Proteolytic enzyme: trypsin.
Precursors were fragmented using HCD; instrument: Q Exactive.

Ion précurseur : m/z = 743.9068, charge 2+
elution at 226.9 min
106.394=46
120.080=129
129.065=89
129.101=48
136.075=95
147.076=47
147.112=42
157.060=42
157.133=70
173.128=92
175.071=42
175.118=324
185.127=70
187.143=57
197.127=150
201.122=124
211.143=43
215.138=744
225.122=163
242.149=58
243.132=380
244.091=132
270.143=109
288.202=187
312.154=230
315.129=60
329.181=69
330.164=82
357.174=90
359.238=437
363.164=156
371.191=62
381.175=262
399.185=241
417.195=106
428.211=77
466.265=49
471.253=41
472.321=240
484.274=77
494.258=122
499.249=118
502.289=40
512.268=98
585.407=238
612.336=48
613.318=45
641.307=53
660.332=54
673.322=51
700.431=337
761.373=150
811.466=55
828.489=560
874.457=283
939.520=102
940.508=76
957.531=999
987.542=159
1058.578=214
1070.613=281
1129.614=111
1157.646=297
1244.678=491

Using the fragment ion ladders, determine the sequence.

Precursor m/z 743.9068, charge 2+, neutral mass 1485.799 Da.

The y ladder begins at 19.018 (water plus a proton) and is read from the C-terminus:
y1 175.118: +156.100 = R
y2 288.202: +113.084 = L/I
y3 359.238: +71.036 = A
y4 472.321: +113.083 = L/I
y5 585.407: +113.086 = L/I
y6 700.431: +115.024 = D
y7 828.489: +128.058 = Q
y8 957.531: +129.042 = E
y9 1070.613: +113.082 = L/I
y10 1157.646: +87.033 = S
y11 1244.678: +87.032 = S
From the end of the y ladder to the whole peptide (MH+): 242.13 = a gap, perhaps E + L/I, or K + N

b ladder (N-terminus first), start = proton (1.007):
b2 243.132: +242.125 = a gap, perhaps E + L/I, or K + N
b3 330.164: +87.032 = S
b4 417.195: +87.031 = S

Sequence with mass gaps: [242.125]SSLEQDLLALR. Mass does not tell L from I, so L stands for either.

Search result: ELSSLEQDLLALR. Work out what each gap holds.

The gap of 242.125 is EL, calculated 242.127.
Calculated mass 1485.804 Da; observed 1485.799 Da.

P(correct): 99%
Ions assigned: 147.076 = SS-CO internal, 157.060 = SS-H2O internal, 157.133 = LA-CO internal, 173.128 = LS-CO internal, 175.071 = SS internal, 175.118 = y1, 185.127 = LA internal, 201.122 = LS internal, 215.138 = a2, 225.122 = b2-H2O, 243.132 = b2, 244.091 = QD internal, 288.202 = y2, 312.154 = b3-H2O, 330.164 = b3, 357.174 = QDL internal, 359.238 = y3, 371.191 = LEQ internal, 399.185 = b4-H2O, 417.195 = b4, 472.321 = y4, 512.268 = b5-H2O, 585.407 = y5, 641.307 = b6-H2O, 700.431 = y6, 811.466 = y7-NH3, 828.489 = y7, 939.520 = y8-H2O, 940.508 = y8-NH3, 957.531 = y8, 1070.613 = y9, 1157.646 = y10, 1244.678 = y11